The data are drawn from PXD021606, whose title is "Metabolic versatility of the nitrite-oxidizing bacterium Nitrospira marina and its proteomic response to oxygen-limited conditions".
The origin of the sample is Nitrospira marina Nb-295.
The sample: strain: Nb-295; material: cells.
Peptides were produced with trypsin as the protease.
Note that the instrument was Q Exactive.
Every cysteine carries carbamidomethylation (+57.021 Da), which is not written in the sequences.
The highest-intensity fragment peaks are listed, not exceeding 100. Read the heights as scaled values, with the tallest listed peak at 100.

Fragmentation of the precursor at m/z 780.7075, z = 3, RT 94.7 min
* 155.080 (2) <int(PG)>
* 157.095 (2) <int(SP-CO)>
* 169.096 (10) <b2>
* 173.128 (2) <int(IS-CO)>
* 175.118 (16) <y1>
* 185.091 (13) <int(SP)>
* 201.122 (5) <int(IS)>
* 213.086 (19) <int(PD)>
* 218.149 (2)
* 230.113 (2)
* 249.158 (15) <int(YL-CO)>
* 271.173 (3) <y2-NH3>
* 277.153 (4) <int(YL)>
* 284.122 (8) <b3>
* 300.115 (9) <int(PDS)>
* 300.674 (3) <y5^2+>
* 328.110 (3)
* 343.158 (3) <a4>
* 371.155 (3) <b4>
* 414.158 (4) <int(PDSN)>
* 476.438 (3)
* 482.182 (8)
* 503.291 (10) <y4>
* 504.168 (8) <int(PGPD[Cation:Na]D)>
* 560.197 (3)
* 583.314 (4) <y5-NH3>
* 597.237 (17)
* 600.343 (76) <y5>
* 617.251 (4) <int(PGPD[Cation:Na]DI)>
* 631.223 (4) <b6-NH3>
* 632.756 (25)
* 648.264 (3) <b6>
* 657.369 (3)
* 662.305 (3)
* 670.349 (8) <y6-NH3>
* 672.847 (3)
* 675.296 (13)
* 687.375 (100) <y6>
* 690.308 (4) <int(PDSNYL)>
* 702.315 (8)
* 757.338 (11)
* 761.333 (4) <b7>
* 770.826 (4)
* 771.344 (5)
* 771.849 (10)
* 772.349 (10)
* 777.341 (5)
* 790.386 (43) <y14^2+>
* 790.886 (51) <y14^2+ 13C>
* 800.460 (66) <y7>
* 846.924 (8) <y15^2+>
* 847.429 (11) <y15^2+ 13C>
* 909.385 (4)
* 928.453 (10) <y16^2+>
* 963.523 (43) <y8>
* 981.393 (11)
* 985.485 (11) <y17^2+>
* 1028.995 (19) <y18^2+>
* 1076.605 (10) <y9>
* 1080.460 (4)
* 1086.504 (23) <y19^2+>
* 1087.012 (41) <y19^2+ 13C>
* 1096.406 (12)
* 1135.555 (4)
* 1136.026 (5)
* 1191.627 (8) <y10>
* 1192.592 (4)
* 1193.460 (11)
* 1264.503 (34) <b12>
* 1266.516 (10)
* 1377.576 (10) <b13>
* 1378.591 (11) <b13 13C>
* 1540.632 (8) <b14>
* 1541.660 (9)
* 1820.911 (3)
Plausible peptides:
  APDSNYLPGPDDIYISPSQIR, carrying a sodium ion in place of a proton (+21.982 Da) at an undetermined site (confidence 90%)
Measured neutral mass: 2339.101 Da